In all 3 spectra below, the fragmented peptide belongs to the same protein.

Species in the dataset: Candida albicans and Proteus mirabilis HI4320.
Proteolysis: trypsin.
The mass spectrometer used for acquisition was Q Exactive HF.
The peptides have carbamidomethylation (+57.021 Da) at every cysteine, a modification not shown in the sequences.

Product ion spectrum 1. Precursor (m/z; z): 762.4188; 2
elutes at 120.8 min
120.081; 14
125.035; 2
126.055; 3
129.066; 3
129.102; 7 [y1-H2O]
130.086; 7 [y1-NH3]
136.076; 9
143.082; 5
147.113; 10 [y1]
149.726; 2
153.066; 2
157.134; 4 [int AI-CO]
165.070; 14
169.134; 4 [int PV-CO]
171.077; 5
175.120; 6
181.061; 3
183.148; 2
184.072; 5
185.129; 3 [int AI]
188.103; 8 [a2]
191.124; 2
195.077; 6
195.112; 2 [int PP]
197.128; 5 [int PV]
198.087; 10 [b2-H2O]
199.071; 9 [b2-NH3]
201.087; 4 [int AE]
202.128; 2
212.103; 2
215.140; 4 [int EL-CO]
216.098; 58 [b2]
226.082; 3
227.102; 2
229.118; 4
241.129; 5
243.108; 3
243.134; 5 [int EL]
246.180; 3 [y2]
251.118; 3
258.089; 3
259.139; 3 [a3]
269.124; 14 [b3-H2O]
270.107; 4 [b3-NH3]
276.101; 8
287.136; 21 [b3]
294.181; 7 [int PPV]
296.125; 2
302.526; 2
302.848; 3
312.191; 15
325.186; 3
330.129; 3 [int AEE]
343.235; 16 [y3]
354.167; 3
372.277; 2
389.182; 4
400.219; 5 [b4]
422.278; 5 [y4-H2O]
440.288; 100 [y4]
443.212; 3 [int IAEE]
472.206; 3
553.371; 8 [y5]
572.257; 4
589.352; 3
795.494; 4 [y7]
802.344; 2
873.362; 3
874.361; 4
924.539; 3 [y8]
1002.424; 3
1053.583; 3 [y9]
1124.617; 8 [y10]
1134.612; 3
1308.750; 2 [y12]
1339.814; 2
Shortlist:
#1 NTAIAEELELPPVK	0.99

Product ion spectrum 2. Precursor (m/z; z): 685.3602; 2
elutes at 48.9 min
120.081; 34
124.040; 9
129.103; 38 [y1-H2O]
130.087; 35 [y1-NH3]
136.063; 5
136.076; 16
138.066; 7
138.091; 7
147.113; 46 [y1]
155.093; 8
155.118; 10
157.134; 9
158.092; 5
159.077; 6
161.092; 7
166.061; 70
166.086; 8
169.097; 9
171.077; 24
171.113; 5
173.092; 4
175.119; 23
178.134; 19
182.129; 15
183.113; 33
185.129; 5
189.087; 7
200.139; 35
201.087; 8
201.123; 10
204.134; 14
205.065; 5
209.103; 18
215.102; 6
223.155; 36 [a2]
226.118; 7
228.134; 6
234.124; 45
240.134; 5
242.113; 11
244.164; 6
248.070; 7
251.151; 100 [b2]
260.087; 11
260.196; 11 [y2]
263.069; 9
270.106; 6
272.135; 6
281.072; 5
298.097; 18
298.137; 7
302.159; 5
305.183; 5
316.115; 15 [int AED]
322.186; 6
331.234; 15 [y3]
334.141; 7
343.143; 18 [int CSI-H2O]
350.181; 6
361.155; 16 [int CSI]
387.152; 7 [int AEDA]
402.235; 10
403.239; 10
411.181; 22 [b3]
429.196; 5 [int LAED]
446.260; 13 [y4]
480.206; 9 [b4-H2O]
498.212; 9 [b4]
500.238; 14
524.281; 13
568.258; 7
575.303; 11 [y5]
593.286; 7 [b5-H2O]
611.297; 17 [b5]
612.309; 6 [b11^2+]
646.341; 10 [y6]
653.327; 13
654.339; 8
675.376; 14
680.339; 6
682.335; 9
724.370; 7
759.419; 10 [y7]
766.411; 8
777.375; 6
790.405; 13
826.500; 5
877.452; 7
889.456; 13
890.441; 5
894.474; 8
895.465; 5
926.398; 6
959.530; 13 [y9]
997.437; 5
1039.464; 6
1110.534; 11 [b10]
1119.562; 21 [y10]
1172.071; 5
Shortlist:
#1 IHCSILAEDAIK	0.99

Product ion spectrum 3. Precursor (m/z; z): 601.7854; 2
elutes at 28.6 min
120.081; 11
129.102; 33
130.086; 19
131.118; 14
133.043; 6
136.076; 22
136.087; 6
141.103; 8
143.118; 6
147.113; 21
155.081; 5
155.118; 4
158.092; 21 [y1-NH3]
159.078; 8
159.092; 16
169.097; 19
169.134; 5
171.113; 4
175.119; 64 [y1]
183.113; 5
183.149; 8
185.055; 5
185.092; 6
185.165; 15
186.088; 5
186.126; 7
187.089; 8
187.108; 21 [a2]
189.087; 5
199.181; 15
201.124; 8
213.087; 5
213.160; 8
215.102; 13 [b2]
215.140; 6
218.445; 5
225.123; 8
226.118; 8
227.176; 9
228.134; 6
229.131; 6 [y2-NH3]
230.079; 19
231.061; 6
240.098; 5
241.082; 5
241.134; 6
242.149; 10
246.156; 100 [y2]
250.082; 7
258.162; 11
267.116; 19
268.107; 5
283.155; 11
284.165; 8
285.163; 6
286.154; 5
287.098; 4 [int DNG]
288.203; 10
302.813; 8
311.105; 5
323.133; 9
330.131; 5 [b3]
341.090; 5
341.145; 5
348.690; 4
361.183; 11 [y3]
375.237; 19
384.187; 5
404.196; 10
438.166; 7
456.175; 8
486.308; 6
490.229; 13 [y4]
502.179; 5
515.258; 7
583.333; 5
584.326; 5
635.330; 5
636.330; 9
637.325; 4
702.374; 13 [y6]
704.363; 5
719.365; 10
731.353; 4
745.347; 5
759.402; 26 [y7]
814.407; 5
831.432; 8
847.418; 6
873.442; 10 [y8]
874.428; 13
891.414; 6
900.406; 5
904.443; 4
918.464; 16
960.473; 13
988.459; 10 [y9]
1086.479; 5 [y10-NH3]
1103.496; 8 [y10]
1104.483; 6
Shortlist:
#1 VDDNGVIEDAR	0.99

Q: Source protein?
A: Iron-sulfur cluster assembly scaffold protein IscU (iscU, B4EZU7, Proteus mirabilis).

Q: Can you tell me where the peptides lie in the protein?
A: VDDNGVIEDAR (47-57), NTAIAEELELPPVK (90-103), IHCSILAEDAIK (104-115).

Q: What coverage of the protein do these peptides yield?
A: 29% coverage, from 37 of 128 residues.